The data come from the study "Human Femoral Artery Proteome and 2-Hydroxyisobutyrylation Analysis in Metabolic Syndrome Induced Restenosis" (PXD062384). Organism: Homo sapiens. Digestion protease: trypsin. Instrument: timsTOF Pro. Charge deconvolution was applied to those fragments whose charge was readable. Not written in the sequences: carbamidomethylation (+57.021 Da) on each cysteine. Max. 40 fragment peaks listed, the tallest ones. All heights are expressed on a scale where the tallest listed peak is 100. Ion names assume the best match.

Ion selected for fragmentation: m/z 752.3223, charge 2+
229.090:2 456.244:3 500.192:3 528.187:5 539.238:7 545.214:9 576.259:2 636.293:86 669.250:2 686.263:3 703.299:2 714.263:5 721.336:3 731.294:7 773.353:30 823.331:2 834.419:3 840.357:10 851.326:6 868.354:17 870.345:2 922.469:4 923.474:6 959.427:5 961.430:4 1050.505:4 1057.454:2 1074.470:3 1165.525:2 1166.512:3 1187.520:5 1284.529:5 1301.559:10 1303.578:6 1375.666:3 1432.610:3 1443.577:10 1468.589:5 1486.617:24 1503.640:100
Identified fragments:
m/z 539.238: y4
m/z 636.293: y5 +P
m/z 773.353: y6 +H
m/z 959.427: y7 +W
m/z 1187.520: y9 +NN
m/z 1301.559: y10 +N
m/z 1432.610: y11 +M
m/z 545.214: b5
m/z 731.294: b6 +W
m/z 868.354: b7 +H
m/z 1284.529: y10-NH3
m/z 528.187: b5-NH3
m/z 714.263: b6-NH3
m/z 851.326: b7-NH3
m/z 703.299: a6
m/z 840.357: a7
m/z 1503.640: prec
Sequence: AMNNNWHPGCFR (99%)
PTMs: only the fixed ones
Molecular formula: C64H90N22O17S2
Precursor error: +0.3 ppm
Protein match: LIM and senescent cell antigen-like-containing domain protein 2 (LIMS2, Q7Z4I7)
Protein positions: 90-101
Protein's organism: Homo sapiens
Observed mass: 1502.630 Da